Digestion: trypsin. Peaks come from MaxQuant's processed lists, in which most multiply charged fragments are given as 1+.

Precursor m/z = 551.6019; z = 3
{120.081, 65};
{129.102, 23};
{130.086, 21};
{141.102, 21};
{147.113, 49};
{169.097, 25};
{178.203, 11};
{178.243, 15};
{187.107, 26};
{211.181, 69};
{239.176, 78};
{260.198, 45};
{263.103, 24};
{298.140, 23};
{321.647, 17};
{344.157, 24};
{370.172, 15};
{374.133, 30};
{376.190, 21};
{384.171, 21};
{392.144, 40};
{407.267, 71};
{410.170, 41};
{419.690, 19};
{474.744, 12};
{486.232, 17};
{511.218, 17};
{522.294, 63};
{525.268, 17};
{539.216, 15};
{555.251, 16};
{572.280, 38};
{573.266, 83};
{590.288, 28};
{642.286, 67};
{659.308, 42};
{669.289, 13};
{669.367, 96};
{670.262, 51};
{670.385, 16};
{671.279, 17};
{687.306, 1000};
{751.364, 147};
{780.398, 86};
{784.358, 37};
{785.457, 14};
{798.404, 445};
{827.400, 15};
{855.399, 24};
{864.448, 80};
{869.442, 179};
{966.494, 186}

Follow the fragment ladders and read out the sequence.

The precursor m/z of 551.6019 at charge 3+ translates to a neutral mass of 1651.784 Da.

y series, read from the C-terminus, beginning at water plus a proton (19.018):
y1 147.113: +128.095 = K
y2 260.198: +113.085 = L/I
y3 407.267: +147.069 = F
y4 522.294: +115.027 = D
y5 669.367: +147.073 = F
y6 798.404: +129.037 = E
y7 869.442: +71.038 = A
y8 966.494: +97.052 = P
Going from the last y ion to the whole peptide (MH+): 686.30 = residues not identified by this step

Start at 1.007 (a proton) and follow the b series from the N-terminus:
b 486.232: +485.225 = residues not identified by this step
b 573.266: +87.034 = S
b 687.306: +114.040 = N
b 784.358: +97.052 = P
b 855.399: +71.041 = A

Putting the steps together: <485.225>SNPAEFDFLK. This is not a full sequence. L = Leu or Ile.

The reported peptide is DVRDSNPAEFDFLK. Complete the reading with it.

Gap 485.225 -> DVRD (485.223)
Whole peptide: calculated 1651.784 Da, measured 1651.784.

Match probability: 0.99
Assignments: 120.081 F immonium | 129.102 y1-H2O+ | 130.086 y1-NH3+ | 141.102 int. PA-CO | 147.113 y1+ | 169.097 int. PA | 187.107 a2+ | 260.198 y2+ | 263.103 int. FD | 298.140 int. PAE | 344.157 b6++ | 370.172 int. SNPA | 374.133 int. EFD-H2O | 376.190 int. DFL | 384.171 b7-NH3++ | 392.144 int. EFD | 407.267 y3+ | 410.170 int. FDF | 419.690 b8-NH3++ | 474.744 y8-H2O++ | 486.232 b4+ | 522.294 y4+ | 539.216 int. EFDF | 555.251 b5-H2O+ | 573.266 b5+ | 659.308 a6+ | 669.289 b6-H2O+ | 669.367 y5+ | 687.306 b6+ | 780.398 y6-H2O+ | 784.358 b7+ | 798.404 y6+ | 827.400 a8+ | 855.399 b8+ | 869.442 y7+ | 966.494 y8+